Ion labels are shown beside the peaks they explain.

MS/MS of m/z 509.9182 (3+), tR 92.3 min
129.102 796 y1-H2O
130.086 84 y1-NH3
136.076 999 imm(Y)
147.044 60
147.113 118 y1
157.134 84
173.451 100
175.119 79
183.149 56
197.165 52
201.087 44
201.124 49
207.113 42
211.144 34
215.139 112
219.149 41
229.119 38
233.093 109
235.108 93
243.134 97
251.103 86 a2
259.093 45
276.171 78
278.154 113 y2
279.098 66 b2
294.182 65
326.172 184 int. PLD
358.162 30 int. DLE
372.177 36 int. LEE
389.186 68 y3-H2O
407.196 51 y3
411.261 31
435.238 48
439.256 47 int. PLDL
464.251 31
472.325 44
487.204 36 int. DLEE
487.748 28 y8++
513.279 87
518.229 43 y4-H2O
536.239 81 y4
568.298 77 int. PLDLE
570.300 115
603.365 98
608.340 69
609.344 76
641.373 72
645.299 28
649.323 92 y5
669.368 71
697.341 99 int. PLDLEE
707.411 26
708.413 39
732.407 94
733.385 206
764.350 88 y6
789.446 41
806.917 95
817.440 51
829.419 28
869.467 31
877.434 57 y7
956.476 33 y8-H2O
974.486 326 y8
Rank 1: YDFKPLDLEEMK
P(correct): 99%
Calculated monoisotopic mass: 1526.7327 Da | Share of listed intensity explained: 58% | Backbone bonds with an ion: 9 of 11 | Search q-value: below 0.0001 | Organism: Fusobacterium nucleatum | Order not shown by the fragments: Y1-D2, F3-K4

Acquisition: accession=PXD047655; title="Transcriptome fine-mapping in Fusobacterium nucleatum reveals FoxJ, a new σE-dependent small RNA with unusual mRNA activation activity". The sample comes from Fusobacterium nucleatum subsp. nucleatum ATCC 23726. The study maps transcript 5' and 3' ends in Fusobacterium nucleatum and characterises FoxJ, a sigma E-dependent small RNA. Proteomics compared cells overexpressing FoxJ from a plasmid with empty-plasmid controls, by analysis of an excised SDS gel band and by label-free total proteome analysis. Recorded for this sample: strain: ATCC 23726; material: cells; genome: NZ_CP028109.1. The proteins were cleaved with trypsin. Fragmentation was carried out by HCD, with Orbitrap Fusion as the instrument.